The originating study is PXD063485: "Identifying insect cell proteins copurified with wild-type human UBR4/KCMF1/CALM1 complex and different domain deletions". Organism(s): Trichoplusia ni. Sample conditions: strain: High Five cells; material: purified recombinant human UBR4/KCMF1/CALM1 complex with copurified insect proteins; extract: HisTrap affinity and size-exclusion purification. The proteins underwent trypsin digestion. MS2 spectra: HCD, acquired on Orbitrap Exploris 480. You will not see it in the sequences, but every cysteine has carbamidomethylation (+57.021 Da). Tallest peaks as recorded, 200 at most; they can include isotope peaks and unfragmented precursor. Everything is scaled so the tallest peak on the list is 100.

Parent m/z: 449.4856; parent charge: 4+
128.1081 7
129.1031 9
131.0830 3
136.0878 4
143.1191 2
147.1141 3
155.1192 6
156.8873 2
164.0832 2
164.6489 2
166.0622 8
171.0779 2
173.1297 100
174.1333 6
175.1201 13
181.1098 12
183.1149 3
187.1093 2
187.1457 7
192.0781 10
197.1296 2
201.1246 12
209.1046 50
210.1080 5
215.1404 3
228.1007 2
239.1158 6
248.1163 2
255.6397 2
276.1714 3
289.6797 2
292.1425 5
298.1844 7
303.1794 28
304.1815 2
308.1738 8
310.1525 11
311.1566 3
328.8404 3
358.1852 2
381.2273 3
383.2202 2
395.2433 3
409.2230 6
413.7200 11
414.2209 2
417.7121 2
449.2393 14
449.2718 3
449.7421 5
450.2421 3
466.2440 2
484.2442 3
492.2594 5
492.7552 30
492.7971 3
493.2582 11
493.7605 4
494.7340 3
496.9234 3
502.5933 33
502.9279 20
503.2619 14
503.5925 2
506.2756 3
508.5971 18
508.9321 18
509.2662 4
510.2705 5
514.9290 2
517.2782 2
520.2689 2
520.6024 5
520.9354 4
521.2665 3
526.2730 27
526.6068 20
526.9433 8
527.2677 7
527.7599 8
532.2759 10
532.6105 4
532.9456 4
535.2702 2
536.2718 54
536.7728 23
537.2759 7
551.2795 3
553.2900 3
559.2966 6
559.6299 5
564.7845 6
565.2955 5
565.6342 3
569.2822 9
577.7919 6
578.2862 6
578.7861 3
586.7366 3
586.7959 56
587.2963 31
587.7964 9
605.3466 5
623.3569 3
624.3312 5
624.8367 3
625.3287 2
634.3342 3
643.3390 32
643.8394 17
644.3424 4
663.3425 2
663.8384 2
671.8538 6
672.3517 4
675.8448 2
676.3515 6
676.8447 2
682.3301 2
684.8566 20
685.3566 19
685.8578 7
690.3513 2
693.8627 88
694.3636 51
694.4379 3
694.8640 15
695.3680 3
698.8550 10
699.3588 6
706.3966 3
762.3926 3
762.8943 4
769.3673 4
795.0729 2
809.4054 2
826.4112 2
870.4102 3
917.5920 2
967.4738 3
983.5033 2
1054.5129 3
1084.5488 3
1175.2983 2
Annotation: y1 = 175.1201, y2 = 303.1794, y4 = 569.2822, y6 2+ = 413.7200, y8 2+ = 492.7552, y8 3+ = 328.8404, y9 2+ = 536.2718, y10 2+ = 586.7959, y11 2+ = 643.3390, y12 2+ = 693.8627, y13 2+ = 762.3926, y13 3+ = 508.5971, y14 3+ = 532.2759, y15 3+ = 565.2955, b2 = 201.1246, b4 = 409.2230, b5 = 510.2705, b5 2+ = 255.6397, b6 = 623.3569, y6-NH3 = 809.4054, y8-NH3 = 967.4738, y8-NH3 2+ = 484.2442, y9-NH3 = 1054.5129, y9-H2O 2+ = 527.2677, y9-NH3 2+ = 527.7599, y10-H2O 2+ = 577.7919, y10-NH3 2+ = 578.2862, y11-H2O 2+ = 634.3342, y12-H2O 2+ = 684.8566, b2-H2O = 183.1149, b5-H2O = 492.2594, b6-H2O = 605.3466, b7-H2O = 706.3966, a2 = 173.1297, a4 = 381.2273, internal AH-CO = 181.1098, internal TL-CO = 187.1457, internal TL-H2O = 197.1296, internal AH = 209.1046, internal TL = 215.1404, internal HT = 239.1158, internal AHT-H2O = 292.1425, internal VAH = 308.1738, internal AHT = 310.1525, a2 isotope = 174.1333, internal AH isotope = 210.1080, y2 isotope = 304.1815, internal AHT isotope = 311.1566, y6 2+ isotope = 414.2209, y8 2+ isotope = 493.2582, y8 2+ 2nd isotope = 493.7605, y13 3+ isotope = 508.9321, y13 3+ 2nd isotope = 509.2662, y14 3+ isotope = 532.6105, y14 3+ 2nd isotope = 532.9456, y9 2+ isotope = 536.7728, y9 2+ 2nd isotope = 537.2759, y15 3+ isotope = 565.6342, y10-NH3 2+ isotope = 578.7861, y10 2+ isotope = 587.2963, y10 2+ 2nd isotope = 587.7964, y11 2+ isotope = 643.8394, y11 2+ 2nd isotope = 644.3424, y12-H2O 2+ isotope = 685.3566, y12-H2O 2+ 2nd isotope = 685.8578, y12 2+ isotope = 694.3636, y12 2+ 2nd isotope = 694.8640, y12 2+ 3rd isotope = 695.3680, y13 2+ isotope = 762.8943
Potential peptides:
1. TVAHTLTSSATRHEQR (very high)
Calculated mass: 1793.9133 Da; Error: +0.0 ppm; Organism: Trichoplusia ni; Observed mass: 1793.913 Da; Residues whose order the peaks leave open: S9-A10, T11-R12, H13-E14